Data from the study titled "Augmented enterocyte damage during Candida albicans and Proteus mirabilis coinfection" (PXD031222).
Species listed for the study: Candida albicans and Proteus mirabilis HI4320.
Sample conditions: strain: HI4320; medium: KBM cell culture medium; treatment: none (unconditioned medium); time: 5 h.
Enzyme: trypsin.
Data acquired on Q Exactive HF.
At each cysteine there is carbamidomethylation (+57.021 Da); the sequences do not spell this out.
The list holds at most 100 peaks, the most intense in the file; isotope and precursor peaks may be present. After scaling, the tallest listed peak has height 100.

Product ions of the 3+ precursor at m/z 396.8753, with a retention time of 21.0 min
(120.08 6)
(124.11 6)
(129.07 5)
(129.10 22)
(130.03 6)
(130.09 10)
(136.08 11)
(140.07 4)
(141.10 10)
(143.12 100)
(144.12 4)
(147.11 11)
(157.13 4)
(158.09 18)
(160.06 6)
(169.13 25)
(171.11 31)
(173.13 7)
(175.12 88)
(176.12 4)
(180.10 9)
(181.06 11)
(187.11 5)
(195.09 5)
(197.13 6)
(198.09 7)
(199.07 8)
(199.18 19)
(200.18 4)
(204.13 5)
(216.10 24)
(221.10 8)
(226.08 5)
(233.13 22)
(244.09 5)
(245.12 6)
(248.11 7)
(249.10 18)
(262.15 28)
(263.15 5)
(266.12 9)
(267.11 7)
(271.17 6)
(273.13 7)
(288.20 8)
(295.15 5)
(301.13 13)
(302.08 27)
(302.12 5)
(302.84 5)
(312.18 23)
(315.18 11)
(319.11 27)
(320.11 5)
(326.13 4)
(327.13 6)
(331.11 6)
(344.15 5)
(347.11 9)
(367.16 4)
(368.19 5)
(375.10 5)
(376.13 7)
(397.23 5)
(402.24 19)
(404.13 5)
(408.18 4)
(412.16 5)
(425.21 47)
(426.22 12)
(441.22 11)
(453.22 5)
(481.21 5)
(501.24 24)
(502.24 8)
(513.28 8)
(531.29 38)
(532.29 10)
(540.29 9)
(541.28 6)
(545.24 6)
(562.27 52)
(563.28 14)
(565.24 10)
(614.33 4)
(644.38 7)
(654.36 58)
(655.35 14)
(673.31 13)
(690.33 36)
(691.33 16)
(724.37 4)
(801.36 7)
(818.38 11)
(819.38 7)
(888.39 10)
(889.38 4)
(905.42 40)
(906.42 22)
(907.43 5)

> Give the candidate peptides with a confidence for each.
LGISQQHYSR (99%)

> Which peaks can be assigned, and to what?
* 175.12 = y1
* 262.15 = y2
* 425.21 = y3
* 562.27 = y4
* 690.33 = y5
* 818.38 = y6
* 905.42 = y7
* 171.11 = b2
* 158.09 = y1-NH3
* 245.12 = y2-NH3
* 545.24 = y4-NH3
* 673.31 = y5-NH3
* 801.36 = y6-NH3
* 888.39 = y7-NH3
* 501.24 = y8-NH3++
* 143.12 = a2
* 198.09 = SQ-H2O internal
* 216.10 = SQ internal
* 266.12 = QH internal
* 273.13 = HY-CO internal
* 301.13 = HY internal
* 344.15 = SQQ internal
* 481.21 = SQQH internal
* 136.08 = imm Y
* 144.12 = a2 isotope
* 176.12 = y1 isotope
* 263.15 = y2 isotope
* 426.22 = y3 isotope
* 563.28 = y4 isotope
* 691.33 = y5 isotope
* 819.38 = y6 isotope
* 906.42 = y7 isotope

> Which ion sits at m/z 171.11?
Assignment for m/z 171.11: b2, i.e. the first 2 residues (LG), charge 1+.

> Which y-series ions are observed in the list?
y1, y2, y3, y4, y5, y6 and y7.

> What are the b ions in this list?
b2.